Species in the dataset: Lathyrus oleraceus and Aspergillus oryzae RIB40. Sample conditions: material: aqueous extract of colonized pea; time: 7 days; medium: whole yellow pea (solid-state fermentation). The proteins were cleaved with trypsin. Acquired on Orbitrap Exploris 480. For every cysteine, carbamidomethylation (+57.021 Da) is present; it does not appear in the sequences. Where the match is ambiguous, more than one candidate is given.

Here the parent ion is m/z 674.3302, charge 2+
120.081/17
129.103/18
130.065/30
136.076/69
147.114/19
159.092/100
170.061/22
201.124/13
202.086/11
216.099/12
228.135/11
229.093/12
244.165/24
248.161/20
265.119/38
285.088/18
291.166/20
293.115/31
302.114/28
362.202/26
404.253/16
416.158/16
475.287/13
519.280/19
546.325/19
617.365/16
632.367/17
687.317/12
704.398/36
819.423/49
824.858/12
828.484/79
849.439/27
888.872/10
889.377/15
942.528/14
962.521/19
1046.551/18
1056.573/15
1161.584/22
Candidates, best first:
* WDNLDSAALNTK (confidence 99%)
PTMs: none | Chemical formula: C58H90N16O21 | Explained intensity: 41% | Species: Aspergillus oryzae
Fragment assignments: 129.103 = y1-H2O, 147.114 = y1, 159.092 = Imm-W, 248.161 = y2, 302.114 = b2, 362.202 = y3, 416.158 = b3, 475.287 = y4, 546.325 = y5, 617.365 = y6, 704.398 = y7, 819.423 = y8, 1046.551 = y10, 1161.584 = y11
Probable second peptide in the scan: YENNPVIDIGSK, 2+, precursor 674.84. Ions: 291.166 = y3, 293.115 = b2, 404.253 = y4, 519.280 = y5, 632.367 = y6, 828.484 = y8, 942.528 = y9, 1056.573 = y10